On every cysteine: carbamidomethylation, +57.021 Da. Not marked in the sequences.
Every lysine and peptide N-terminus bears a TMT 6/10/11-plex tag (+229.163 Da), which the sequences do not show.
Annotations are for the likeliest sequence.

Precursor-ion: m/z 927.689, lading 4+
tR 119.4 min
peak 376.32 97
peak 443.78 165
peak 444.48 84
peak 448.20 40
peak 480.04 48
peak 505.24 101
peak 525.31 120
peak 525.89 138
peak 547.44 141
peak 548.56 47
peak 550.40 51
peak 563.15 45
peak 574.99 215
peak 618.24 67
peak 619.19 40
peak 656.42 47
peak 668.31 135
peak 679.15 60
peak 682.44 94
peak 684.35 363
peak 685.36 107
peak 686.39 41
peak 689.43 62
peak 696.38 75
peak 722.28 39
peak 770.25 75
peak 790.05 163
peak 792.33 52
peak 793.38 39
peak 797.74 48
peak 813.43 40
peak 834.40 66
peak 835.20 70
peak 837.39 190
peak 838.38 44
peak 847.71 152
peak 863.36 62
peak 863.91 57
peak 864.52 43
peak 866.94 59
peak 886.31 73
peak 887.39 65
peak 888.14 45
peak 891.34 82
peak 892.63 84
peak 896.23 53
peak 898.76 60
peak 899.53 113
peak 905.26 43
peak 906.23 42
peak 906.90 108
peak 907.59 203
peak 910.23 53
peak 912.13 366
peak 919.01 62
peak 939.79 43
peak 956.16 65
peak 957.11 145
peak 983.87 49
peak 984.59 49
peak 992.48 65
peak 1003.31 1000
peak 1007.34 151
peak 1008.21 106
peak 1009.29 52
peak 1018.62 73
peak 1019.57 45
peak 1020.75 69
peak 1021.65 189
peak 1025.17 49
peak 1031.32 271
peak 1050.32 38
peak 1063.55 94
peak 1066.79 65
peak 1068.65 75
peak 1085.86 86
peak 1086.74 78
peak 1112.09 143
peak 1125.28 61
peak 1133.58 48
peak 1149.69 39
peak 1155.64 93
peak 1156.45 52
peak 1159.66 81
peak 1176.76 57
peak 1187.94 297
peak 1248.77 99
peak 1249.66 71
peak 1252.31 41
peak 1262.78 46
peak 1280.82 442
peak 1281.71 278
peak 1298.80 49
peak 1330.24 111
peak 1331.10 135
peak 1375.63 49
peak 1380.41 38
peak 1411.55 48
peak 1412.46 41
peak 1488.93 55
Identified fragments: 376.32 y1 +K | 505.24 y2 +E | 689.43 y4 +AL | 891.34 y6 +MA | 790.05 y12^2+ | 1085.86 y17^2+ | 1187.94 y19^2+ +GM[+15.9949] | 1252.31 y20^2+ +E | 1280.82 y21^2+ +G | 1330.24 y22^2+ +V | 448.20 b2 +AF | 547.44 b3 +V | 684.35 b4 +H | 443.78 b5^2+ +W[+15.9949] | 525.31 b6^2+ +Y | 574.99 b7^2+ +V | 668.31 b9^2+ +GE | 1007.34 b24^3+ | 548.56 b3 M+1 | 685.36 b4 M+1
First choice: AFVHW[+15.9949]YVGEGM[+15.9949]EEGEFSEAREDMAALEK
How sure: 0.65
Could also be: AFVHW[+15.9949]YVGEGMEEGEFSEAREDM[+15.9949]AALEK (confidence 0.10)

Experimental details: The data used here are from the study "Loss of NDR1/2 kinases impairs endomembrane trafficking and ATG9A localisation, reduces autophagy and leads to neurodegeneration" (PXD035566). Organism(s): Mus musculus. Sample conditions: strain: C57BL/6J background; material: hippocampus; time: postnatal day 20; extract: total proteome (phospho-enrichment flow-through), high-pH reversed-phase fraction; tmt mix: 5 control and 5 Ndr1/2 double knockout hippocampi; fraction: high-pH fraction 4. Proteins were cut into peptides with trypsin. Peptides were fragmented with CID and the spectra were recorded on Orbitrap Eclipse. Expect fragment mass errors of up to 0.5 m/z.